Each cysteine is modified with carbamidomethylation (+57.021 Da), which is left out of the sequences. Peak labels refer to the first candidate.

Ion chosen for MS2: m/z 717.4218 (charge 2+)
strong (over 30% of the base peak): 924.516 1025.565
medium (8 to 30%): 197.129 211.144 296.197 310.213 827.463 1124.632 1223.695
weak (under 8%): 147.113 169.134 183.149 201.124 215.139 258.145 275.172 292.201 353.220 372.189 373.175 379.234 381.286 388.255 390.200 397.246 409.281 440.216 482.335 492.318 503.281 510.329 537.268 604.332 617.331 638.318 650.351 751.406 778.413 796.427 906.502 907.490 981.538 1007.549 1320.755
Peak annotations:
147.113  y1
275.172  y2
388.255  y3
503.281  y4
617.331  y5
827.463  y7
924.516  y8
1025.565  y9
1124.632  y10
1223.695  y11
1320.755  y12
211.144  b2
310.213  b3
409.281  b4
510.329  b5
258.145  y2-NH3
906.502  y8-H2O
907.490  y8-NH3
1007.549  y9-H2O
292.201  b3-H2O
492.318  b5-H2O
183.149  a2
381.286  a4
482.335  a5
169.134  int. PV-CO
197.129  int. PV
201.124  int. VT
296.197  int. PVV
397.246  int. PVVT
440.216  int. PLND
537.268  int. PPLND
650.351  int. PPLNDI
Call: LPVVTPPLNDIQK [confident, 99%]
Mods: none
Error: +0.1 ppm
Explained intensity: 92%
From protein: Large ribosomal subunit protein mL46 (LOC113497587, A0A7E5VXB3)
Protein positions: 39-51
Species: Trichoplusia ni
Residues whose order the peaks leave open: P7-L8

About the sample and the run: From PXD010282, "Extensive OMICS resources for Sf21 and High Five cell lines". Species in the dataset: Spodoptera frugiperda and Trichoplusia ni. Sample conditions: strain: High Five; material: cells; extract: tryptic peptides, high pH reversed-phase prefractionated; method: MaxQuant Andromeda peak list, HCD FTMS. Protease: trypsin. Fragment m/z values are singly charged equivalents where a charge could be assigned, and as recorded otherwise.